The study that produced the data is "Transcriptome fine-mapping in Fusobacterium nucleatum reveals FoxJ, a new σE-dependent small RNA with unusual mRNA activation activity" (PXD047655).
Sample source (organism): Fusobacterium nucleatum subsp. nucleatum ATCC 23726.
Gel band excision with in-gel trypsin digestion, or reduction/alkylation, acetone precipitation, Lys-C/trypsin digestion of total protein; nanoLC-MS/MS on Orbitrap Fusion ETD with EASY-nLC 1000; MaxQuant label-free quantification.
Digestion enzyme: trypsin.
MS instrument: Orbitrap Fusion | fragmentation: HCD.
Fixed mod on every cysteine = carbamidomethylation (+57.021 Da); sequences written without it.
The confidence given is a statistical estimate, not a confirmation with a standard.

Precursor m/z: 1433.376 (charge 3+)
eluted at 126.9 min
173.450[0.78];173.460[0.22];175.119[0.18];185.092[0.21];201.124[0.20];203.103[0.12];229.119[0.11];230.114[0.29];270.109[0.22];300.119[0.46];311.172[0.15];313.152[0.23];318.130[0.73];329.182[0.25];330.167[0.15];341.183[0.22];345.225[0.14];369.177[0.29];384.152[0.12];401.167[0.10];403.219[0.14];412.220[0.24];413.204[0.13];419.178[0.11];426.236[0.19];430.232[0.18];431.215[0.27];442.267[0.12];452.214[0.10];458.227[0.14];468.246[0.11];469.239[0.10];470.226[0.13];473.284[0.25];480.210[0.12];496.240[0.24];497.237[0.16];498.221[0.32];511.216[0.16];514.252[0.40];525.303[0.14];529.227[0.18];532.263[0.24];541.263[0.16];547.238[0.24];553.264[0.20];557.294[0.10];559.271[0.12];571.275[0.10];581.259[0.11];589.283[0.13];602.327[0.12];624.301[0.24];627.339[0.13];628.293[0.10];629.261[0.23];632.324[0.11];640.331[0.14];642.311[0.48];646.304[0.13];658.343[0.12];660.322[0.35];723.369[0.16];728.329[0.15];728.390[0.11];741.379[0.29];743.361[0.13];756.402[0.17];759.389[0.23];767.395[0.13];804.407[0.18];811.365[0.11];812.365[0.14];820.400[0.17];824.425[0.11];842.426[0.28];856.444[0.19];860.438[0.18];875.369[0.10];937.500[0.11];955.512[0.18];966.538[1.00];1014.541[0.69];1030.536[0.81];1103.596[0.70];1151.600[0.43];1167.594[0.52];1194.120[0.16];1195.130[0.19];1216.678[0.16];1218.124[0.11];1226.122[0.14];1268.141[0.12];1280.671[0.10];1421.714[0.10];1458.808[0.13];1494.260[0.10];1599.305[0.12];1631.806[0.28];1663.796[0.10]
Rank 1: TTDITGAVTLPDGVEMVM[Oxidation]PGDNITMTVELIHPIAM[Oxidation]EQGLR - 40%; TTDITGAVTLPDGVEM[Oxidation]VMPGDNITMTVELIHPIAM[Oxidation]EQGLR - 40%; something else - 20%
The doubt is over which residue is modified.
Neutral mass: 4297.106 Da
Peak annotations (first sequence):
y1: 175.119
b2-H2O: 185.092
b2: 203.103
TGA internal: 230.114
PDG internal: 270.109
b3-H2O: 300.119
NIT-H2O internal: 311.172
b3: 318.130
NIT internal: 329.182
TDI internal: 330.167
y3: 345.225
PDGV internal: 369.177
PGDN internal: 384.152
DGVE internal: 401.167
a4: 403.219
b4-H2O: 413.204
b4: 431.215
y4: 473.284
PGDNI internal: 497.237
PDGVE internal: 498.221
b5-H2O: 514.252
b5: 532.263
b6-H2O: 571.275
b6: 589.283
y5: 602.327
PDGVEM internal: 629.261
y11-NH3²⁺: 632.324
b7-H2O: 642.311
b7: 660.322
b8-H2O: 741.379
y7-CH4SO: 756.402
b8: 759.389
y7: 820.400
b9-H2O: 842.426
b9: 860.438
b10-H2O: 955.512
y9-CH4SO: 966.538
y9: 1030.536
y10-CH4SO: 1103.596
y10: 1167.594
y22-CH4SO²⁺: 1194.120
y11-CH4SO: 1216.678
y22²⁺: 1226.122
y11: 1280.671
y13-CH4SO: 1458.808